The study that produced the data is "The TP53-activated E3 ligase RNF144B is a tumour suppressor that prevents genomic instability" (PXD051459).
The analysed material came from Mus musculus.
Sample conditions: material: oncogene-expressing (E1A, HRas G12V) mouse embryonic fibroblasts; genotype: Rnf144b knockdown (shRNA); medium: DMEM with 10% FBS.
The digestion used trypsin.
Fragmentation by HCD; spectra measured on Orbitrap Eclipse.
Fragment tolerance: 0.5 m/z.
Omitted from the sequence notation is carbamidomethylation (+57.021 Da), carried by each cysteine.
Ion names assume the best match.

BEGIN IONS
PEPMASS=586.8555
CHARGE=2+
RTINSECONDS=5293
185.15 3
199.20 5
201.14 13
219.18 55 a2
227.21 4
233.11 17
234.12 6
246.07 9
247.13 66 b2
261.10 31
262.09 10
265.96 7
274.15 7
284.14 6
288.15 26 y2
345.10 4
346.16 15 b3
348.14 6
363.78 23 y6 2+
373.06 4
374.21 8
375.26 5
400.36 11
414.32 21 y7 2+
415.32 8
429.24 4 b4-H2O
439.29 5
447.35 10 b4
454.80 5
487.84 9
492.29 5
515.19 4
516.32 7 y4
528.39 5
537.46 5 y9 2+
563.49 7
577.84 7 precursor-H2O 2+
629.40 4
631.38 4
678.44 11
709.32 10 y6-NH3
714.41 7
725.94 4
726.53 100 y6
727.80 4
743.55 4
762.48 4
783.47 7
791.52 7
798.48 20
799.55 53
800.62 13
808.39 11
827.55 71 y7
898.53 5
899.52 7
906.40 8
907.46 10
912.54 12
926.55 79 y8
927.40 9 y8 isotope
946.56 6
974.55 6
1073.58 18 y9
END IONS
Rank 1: VFVTPLIDLR (0.99)
Modifications: none
Elemental formula: C56H93N13O14
Explained intensity: 56%
Protein match: DNA mismatch repair protein Msh2 (Msh2, P43247)
Protein's organism: Mus musculus
Specificity: one end was not made by the enzyme